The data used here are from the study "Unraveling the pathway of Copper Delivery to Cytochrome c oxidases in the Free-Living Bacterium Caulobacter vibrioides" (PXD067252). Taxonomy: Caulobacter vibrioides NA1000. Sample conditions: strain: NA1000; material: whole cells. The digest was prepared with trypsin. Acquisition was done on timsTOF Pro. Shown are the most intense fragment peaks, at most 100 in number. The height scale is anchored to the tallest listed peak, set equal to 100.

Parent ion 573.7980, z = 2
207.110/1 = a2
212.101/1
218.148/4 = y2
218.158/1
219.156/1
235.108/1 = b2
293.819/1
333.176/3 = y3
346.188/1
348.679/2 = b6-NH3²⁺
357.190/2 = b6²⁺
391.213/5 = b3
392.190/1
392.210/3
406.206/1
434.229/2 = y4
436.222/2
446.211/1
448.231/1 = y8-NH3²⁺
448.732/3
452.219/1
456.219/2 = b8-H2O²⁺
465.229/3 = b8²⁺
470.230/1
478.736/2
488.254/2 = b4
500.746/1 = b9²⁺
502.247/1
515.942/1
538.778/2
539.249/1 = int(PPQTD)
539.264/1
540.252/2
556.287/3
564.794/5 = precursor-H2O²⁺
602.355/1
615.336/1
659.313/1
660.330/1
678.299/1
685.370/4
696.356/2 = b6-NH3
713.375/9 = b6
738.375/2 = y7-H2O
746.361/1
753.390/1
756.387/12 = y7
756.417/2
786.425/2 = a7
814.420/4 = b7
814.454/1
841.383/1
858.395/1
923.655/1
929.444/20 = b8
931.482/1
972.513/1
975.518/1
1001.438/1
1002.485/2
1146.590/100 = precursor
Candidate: AYRPPQTDAK (0.99)
Molecular formula: C50H79N15O16 | Mass error: -1.3 ppm | Explained intensity: 77% | Source protein: Acetyl esterase (CCNA_00810, A0A0H3C6L6) | Protein positions: 132-141 | Precursor neutral mass: 1145.581 Da